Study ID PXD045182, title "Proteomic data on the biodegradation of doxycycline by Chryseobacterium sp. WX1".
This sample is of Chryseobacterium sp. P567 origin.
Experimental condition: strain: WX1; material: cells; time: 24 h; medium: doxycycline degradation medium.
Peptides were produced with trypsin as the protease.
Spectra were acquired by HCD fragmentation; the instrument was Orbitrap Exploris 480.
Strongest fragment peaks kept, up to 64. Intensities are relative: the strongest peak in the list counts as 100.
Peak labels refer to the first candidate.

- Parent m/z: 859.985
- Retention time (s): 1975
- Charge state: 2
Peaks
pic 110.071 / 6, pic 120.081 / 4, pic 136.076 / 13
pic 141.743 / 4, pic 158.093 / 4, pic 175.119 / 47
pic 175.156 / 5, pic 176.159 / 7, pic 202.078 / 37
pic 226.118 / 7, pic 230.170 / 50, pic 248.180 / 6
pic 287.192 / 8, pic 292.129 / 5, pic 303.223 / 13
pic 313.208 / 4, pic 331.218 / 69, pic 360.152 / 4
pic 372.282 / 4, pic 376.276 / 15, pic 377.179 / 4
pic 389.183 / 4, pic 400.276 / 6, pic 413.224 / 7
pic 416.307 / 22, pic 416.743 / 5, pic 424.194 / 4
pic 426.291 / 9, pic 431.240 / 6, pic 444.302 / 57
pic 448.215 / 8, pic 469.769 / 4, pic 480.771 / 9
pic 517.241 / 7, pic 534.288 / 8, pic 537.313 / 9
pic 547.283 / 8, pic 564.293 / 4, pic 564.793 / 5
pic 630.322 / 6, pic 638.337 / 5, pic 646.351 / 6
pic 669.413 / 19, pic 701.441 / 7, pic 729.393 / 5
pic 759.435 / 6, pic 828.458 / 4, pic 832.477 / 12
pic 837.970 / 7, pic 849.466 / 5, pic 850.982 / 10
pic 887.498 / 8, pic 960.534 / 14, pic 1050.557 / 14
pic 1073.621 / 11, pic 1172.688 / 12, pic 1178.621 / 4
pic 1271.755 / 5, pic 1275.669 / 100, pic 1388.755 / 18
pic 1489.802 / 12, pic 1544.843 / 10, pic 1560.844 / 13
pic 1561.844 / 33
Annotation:
y1 +R	175.119
y3 +SD	377.179
y4 +A	448.215
y5 +V	547.283
y6 +V	646.351
y7 +L	759.435
y8 +Q	887.498
y9 +Y	1050.557
y10 +Q	1178.621
y11 +P	1275.669
y11^2+	638.337
y12 +L	1388.755
b1 +[TMT6plex]-T	331.218
b2 +L	444.302
b4 +PQ	669.413
b5 +Y	832.477
b6 +Q	960.534
b7 +L	1073.621
b8 +V	1172.688
b9 +V	1271.755
b12 +ASD	1544.843
y1-17	158.093
y3-17	360.152
b2-18	426.291
a1	303.223
a2	416.307
precursor-18^2+	850.982
internal PQ	226.118
internal QY	292.129
internal PQY	389.183
internal PQYQ	517.241
internal PQYQL	630.322
internal PQYQLV	729.393
immonium Y	136.076
tag ion	230.170
ID: [TMT6plex]-TLPQYQLVVASDR
Match probability: 99%
Intensity explained: 71%; From protein: Glycosyltransferase family 1 protein (EU348_18955, A0A411DRZ1); Residues: 234-246; Stretches of unproven order: S11-D12